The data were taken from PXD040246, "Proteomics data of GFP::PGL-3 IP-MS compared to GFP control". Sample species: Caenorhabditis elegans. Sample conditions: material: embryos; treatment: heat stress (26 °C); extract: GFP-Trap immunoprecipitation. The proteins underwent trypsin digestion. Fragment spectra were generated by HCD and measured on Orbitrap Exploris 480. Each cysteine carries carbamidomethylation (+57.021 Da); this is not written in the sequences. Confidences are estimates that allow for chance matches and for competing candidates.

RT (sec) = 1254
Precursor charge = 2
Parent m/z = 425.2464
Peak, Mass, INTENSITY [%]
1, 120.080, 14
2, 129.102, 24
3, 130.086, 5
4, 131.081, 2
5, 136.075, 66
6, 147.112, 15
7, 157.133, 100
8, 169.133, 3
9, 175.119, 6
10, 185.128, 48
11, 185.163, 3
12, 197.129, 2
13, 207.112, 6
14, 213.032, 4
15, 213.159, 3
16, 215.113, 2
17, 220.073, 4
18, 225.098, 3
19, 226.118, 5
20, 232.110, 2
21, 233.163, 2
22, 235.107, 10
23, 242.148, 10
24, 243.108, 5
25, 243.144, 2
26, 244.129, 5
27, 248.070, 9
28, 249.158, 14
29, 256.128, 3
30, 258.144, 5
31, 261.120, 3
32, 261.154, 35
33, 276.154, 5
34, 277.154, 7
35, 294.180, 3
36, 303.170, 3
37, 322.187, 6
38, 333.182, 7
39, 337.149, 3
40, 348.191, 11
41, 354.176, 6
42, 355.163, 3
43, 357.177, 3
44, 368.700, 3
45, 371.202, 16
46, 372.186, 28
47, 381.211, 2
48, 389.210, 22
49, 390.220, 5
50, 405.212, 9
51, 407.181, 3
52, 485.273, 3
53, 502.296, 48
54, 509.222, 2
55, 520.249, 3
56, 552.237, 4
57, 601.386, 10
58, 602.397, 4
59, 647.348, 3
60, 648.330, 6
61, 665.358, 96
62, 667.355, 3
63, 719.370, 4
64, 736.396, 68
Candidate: LAYLQNK
Confidence in the match: 0.98
Alternatives: nothing close
Molecular formula: C39H64N10O11
Calculated monoisotopic mass: 848.4756 Da
Precursor error: +3.1 ppm
Share of listed intensity explained: 83%
Backbone bonds with an ion: 6 of 6
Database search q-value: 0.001
Order not fixed by the main ion series: none
Annotated peaks: 129.102 (y1-H2O), 130.086 (y1-NH3), 136.075 (imm Y), 147.112 (y1), 157.133 (a2), 185.128 (b2), 207.112 (internal AY-CO), 215.113 (internal QN-CO), 235.107 (internal AY), 242.148 (internal LQ), 243.108 (internal QN), 243.144 (y2-H2O), 244.129 (y2-NH3), 249.158 (internal YL-CO), 261.154 (y2), 277.154 (internal YL), 333.182 (y5++), 348.191 (b3), 368.700 (y6++), 371.202 (y3-H2O), 372.186 (y3-NH3), 389.210 (y3), 405.212 (internal YLQ), 485.273 (y4-NH3), 502.296 (y4), 648.330 (y5-NH3), 665.358 (y5), 719.370 (y6-NH3), 736.396 (y6)